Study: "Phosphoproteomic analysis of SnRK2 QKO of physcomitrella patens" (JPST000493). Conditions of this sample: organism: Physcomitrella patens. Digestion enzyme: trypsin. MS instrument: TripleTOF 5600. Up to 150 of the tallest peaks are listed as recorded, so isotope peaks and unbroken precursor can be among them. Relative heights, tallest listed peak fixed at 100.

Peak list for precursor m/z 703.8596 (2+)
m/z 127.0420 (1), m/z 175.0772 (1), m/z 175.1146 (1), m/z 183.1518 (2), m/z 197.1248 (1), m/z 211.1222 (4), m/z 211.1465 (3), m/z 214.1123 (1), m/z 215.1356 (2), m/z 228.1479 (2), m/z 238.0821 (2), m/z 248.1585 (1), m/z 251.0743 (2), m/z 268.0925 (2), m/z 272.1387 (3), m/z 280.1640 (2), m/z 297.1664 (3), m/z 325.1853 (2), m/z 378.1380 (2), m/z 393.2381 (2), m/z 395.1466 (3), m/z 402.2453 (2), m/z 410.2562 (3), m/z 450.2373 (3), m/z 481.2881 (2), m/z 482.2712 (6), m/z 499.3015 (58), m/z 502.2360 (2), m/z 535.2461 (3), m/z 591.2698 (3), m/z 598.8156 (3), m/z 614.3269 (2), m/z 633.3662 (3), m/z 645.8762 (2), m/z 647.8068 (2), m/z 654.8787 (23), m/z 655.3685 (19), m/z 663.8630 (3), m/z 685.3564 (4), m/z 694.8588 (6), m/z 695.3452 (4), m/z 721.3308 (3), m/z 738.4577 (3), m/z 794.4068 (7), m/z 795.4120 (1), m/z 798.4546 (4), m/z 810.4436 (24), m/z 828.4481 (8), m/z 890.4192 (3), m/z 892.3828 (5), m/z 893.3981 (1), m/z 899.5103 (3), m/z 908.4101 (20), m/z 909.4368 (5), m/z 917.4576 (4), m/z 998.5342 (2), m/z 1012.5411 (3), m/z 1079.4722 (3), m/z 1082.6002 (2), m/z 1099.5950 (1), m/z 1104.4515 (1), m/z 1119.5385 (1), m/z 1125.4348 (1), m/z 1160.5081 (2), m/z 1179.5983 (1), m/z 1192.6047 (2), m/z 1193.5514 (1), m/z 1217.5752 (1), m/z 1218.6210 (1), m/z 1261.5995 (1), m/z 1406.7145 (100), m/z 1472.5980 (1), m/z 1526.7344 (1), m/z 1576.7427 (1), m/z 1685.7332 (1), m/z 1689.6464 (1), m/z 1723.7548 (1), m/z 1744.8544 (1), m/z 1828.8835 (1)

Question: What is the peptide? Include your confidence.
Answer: ARS[Phospho]LTLADPLNR
Est. probability: 0.99

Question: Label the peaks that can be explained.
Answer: int. PL-CO = 183.1518, b2-NH3 = 211.1222, int. PL = 211.1465, b2 = 228.1479, y2-NH3 = 272.1387, b3-H3PO4 = 297.1664, b3 = 395.1466, y3 = 402.2453, b4-H3PO4 = 410.2562, y4-H2O = 481.2881, y4-NH3 = 482.2712, y4 = 499.3015, b5-H2O = 591.2698, y5 = 614.3269, prec-H3PO4++ = 654.8787, y6 = 685.3564, prec-H2O++ = 694.8588, prec-NH3++ = 695.3452, y7 = 798.4546, b8-H3PO4 = 810.4436, b8-H2O = 890.4192, y8 = 899.5103, b8 = 908.4101, y10 = 1179.5983, prec = 1406.7145